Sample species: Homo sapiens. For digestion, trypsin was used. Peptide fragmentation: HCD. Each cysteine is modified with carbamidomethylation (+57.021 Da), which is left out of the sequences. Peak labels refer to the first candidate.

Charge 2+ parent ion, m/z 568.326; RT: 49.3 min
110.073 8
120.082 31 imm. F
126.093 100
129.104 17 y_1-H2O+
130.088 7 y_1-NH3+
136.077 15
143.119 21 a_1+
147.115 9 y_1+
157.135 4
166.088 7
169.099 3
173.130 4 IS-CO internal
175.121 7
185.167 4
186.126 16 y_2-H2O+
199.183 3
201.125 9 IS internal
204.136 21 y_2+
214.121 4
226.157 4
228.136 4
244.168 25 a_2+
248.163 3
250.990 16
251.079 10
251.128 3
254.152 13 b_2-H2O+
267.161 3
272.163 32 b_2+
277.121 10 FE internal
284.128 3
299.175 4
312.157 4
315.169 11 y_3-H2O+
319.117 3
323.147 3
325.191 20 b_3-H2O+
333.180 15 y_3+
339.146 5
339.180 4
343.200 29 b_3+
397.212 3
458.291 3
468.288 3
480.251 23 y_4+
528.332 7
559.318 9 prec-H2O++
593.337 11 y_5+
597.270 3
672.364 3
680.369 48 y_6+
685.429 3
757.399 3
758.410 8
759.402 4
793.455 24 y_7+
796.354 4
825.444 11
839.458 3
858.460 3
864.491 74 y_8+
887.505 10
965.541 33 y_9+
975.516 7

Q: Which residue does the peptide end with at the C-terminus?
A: Lysine, written K.

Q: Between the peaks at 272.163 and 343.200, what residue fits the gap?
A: With a residue mass of 71.037, alanine (A) matches the gap of 71.037.

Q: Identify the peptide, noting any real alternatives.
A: (+42.01)-KTAISLFEGK
Confidence: probable, 90%
Next best: K(+42.01)TAISLFEGK (unlikely, 10%)
Same sequence; the site is what is uncertain.

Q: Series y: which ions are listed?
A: y1, y2, y3, y4, y5, y6, y7, y8 and y9.

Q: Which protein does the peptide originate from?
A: Actin-related protein 8 (ACTR8, Q9H981), residues 498 to 507.